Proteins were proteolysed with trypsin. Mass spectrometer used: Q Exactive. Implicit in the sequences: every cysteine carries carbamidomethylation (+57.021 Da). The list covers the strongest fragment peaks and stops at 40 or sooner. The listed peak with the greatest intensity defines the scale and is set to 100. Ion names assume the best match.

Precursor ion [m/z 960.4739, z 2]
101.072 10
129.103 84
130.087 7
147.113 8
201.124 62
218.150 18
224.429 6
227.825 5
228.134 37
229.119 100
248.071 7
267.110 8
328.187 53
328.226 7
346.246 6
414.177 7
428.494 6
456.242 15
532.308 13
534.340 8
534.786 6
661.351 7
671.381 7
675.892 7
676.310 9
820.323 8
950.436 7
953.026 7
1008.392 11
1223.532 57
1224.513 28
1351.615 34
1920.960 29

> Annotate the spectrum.
b2 229.119; y1-H2O 129.103; a2 201.124; y11 1223.532; b3 328.187; int(VQ) 228.134; y12 1351.615; y2 218.150; b4 456.242; y5 532.308; Imm-Q 101.072; y12²⁺ 676.310; y1 147.113; y8 950.436; y6 661.351; int(SC) 248.071; y1-NH3 130.087; y3 346.246

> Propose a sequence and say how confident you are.
DLVQLKGESCEEGEKAK - 99%